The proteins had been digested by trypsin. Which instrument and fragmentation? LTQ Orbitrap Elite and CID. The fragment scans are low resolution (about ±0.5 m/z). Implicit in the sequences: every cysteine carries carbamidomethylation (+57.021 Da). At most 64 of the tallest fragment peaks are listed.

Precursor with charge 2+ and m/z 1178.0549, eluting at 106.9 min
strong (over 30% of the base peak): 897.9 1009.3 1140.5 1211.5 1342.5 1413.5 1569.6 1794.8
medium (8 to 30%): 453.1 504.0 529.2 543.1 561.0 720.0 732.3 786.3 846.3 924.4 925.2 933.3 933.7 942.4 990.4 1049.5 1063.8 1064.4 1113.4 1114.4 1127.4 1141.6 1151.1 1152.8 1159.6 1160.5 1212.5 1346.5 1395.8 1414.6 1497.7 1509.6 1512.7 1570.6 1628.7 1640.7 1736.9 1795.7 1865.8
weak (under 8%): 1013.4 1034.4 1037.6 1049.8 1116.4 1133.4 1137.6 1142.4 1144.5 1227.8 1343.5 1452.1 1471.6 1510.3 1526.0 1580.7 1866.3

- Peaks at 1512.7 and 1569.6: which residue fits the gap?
  The gap equals 56.9 and corresponds to glycine (G), which has a residue mass of 57.0.

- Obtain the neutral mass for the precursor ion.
  2354.095 Da = 2 × (m/z − 1.00728).

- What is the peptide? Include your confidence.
  EVFNAPGAGVAMAMYNLDESIR [secure, 99%]

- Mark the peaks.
  y6 at 732.3 | y7 at 846.3 | y8 at 1009.3 | y9 at 1140.5 | y10 at 1211.5 | y11 at 1342.5 | y12 at 1413.5 | y13 at 1512.7 | y14 at 1569.6 | y15 at 1640.7 | y17 at 1794.8 | y17(2+) at 897.9 | y18 at 1865.8 | y18(2+) at 933.3 | y19(2+) at 990.4 | y20(2+) at 1063.8 | y21(2+) at 1113.4 | b5 at 561.0 | b8 at 786.3 | b10 at 942.4 | b11 at 1013.4 | b12 at 1144.5 | b14 at 1346.5 | b15 at 1509.6 | b5-18 at 543.1 | b12-17 at 1127.4 | a12 at 1116.4 | b10-18 or y18-18(2+) at 924.4 | y9 isotope at 1141.6 | y10 isotope at 1212.5 | y11 isotope at 1343.5 | y12 isotope at 1414.6 | y14 isotope at 1570.6 | y17 isotope at 1795.7

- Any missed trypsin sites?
  Missed cleavages: none.

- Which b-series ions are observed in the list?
  b5, b8, b10, b11, b12, b14 and b15.